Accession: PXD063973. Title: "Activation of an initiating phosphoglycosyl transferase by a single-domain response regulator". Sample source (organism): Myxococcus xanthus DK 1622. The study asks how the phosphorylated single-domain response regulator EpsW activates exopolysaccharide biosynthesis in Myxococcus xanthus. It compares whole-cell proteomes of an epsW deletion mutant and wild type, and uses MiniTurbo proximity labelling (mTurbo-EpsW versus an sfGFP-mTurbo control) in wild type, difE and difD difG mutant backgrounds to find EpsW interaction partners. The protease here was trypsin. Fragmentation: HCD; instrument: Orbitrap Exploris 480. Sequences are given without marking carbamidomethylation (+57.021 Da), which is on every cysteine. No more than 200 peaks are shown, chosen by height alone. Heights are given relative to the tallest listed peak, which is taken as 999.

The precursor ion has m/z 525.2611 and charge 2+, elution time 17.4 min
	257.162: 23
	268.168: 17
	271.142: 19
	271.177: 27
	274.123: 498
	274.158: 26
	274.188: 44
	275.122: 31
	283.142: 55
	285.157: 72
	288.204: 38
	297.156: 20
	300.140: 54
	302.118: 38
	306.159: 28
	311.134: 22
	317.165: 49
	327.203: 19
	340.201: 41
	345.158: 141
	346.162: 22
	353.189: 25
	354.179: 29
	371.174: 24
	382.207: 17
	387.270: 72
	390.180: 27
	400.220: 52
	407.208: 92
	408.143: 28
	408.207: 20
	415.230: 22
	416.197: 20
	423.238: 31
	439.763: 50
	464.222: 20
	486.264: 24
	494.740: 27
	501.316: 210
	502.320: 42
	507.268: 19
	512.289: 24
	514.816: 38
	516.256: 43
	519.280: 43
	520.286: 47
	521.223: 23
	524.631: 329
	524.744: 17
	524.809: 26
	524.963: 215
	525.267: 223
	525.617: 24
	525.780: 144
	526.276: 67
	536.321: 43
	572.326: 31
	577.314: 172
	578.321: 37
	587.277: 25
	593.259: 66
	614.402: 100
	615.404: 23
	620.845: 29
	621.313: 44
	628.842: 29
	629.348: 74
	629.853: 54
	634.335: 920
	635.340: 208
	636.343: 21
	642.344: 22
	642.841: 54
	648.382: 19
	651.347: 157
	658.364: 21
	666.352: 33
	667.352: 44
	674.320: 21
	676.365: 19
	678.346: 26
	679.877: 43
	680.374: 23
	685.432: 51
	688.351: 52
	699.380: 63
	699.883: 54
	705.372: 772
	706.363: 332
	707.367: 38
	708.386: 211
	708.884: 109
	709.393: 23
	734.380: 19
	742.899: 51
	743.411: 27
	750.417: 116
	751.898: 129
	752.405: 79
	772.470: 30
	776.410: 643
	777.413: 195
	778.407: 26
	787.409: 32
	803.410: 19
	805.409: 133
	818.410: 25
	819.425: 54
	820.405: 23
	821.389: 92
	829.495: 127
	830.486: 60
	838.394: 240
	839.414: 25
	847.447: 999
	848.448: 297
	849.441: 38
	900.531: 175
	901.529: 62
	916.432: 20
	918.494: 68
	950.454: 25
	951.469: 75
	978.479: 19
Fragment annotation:
271.142,int(AAAG)
274.123,b3
306.159,y2
317.165,a4
345.158,b4
346.162,b4 M+1
353.189,y7++
390.180,y3-NH3
407.208,y3
416.197,b5
516.256,parent-H2O++
525.267,parent++
577.314,y5
578.321,y5 M+1
634.335,y6
635.340,y6 M+1
636.343,y6 M+2
688.351,y7-NH3
705.372,y7
776.410,y8
777.413,y8 M+1
847.447,y9
848.448,y9 M+1
978.479,y10
Peptide call: AMAAAGGITMR (0.90)
Formula: C42H76N14O13S2; Error: -7.7 ppm; Share of listed intensity explained: 49%; Bonds covered: 8 of 10; Protein match: Small ribosomal subunit protein uS2 (rpsB, A0A7Y4IPI6); Residues: 12-22